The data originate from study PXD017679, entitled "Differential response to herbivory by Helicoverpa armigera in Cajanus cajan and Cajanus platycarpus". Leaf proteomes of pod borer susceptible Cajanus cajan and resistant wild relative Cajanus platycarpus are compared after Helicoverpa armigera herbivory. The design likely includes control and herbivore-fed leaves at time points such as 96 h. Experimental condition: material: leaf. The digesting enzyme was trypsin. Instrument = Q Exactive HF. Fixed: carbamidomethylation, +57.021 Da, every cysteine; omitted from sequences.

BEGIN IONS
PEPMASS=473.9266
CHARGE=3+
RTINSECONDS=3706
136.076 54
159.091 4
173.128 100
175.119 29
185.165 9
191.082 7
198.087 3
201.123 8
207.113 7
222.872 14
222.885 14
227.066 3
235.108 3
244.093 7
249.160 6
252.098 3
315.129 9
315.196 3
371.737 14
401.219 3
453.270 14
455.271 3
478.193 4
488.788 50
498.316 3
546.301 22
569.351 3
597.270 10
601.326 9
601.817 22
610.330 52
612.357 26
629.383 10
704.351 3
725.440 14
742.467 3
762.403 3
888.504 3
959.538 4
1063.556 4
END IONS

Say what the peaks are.
175.119 = y1 +R; 629.383 = y5; 315.196 = y5 2+; 742.467 = y6 +I; 371.737 = y6 2+; 453.270 = y7 2+ +Y; 488.788 = y8 2+ +A; 546.301 = y9 2+ +D; 610.330 = y10 2+ +Q; 201.123 = b2 +SI; 498.316 = y4-NH3; 612.357 = y5-NH3; 725.440 = y6-NH3; 888.504 = y7-NH3; 959.538 = y8-NH3; 601.326 = y10-H2O 2+; 601.817 = y10-NH3 2+; 173.128 = a2; 207.113 = internal-AY-CO; 235.108 = internal-AY; 244.093 = internal-QD; 315.129 = internal-QDA; 455.271 = internal-NAIR; 478.193 = internal-QDAY; 136.076 = immonium Y

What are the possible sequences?
SIQDAYINAIRR, probability 99%

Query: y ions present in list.
y1, y5, y6, y7, y8, y9 and y10.

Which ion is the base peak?
m/z 173.128 represents a2, namely the first 2 residues (SI), charge 1+, minus CO.

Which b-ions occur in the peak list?
b2.